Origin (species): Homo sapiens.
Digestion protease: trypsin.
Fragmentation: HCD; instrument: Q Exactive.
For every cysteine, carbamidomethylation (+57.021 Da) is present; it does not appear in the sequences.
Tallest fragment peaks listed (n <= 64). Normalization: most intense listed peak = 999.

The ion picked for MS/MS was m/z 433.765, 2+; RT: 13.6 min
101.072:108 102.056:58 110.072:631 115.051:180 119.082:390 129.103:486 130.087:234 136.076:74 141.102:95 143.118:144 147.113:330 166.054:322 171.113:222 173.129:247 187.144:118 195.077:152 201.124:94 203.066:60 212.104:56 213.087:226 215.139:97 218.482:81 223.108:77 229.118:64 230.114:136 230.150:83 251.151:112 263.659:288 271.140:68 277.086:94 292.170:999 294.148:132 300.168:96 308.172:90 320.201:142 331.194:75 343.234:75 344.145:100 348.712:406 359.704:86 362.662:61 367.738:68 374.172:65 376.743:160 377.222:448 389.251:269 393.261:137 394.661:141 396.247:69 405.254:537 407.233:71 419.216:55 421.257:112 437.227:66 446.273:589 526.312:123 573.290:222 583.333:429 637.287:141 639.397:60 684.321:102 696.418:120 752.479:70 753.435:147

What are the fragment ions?
147.113 = y1, 389.251 = y2, 446.273 = y3, 583.333 = y4, 292.170 = y4^2, 696.418 = y5, 348.712 = y5^2, 753.435 = y6, 377.222 = y6^2, 171.113 = b2, 421.257 = b4, 129.103 = y1-18, 130.087 = y1-17, 143.118 = a2, 393.261 = a4, 251.151 = int(LH), 300.168 = int(GK[+114.0429]), 308.172 = int(GLH), 437.227 = int(HGK[+114.0429]), 110.072 = immonium H

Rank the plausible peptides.
LGLHGK[+114.0429]K - 99%

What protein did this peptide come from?
ATP-binding cassette sub-family D member 3 (ABCD3, P28288), residues 33 to 39.

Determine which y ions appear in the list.
y1, y2, y3, y4, y5 and y6.

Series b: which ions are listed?
b2 and b4.

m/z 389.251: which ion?
The ion y2 accounts for m/z 389.251: the last 2 residues (KK), charge 1+.